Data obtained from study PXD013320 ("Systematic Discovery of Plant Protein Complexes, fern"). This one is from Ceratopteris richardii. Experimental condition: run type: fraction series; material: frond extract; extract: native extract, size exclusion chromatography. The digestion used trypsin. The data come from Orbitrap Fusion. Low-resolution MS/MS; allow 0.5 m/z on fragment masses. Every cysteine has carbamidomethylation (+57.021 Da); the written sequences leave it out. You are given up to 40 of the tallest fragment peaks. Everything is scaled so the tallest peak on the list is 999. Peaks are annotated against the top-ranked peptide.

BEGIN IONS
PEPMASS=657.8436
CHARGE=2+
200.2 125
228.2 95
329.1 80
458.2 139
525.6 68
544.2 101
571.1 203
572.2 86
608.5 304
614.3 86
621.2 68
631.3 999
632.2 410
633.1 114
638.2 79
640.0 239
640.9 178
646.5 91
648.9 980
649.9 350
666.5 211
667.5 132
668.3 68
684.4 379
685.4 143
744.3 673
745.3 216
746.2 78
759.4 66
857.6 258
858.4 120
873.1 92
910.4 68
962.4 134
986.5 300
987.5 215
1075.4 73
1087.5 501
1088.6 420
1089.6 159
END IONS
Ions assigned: 631.3 is y5; 648.9 is parent-H2O++; 744.3 is y6; 1087.5 is y9; 1088.6 is y9 isotope; 632.2 is y5 isotope; 684.4 is b6; 986.5 is y8; 857.6 is y7; 745.3 is y6 isotope; 987.5 is y8 isotope; 666.5 is b6-H2O; 685.4 is b6 isotope; 458.2 is b4; 200.2 is a2; 858.4 is y7 isotope; 544.2 is y9++; 228.2 is b2; 614.3 is y5-NH3; 329.1 is b3; 910.4 is b8
Match: NLTEILPEEEK, probability 0.99
PTMs: none | Molecular formula: C57H95N13O22 | Calculated monoisotopic mass: 1313.6715 Da | Explained intensity: 72% | Bonds covered: 6 of 10 | From protein: TCTP domain-containing protein (KP509_36G052900, A0A8T2QBY6) | Organism: Ceratopteris richardii | Measured neutral mass: 1313.673 Da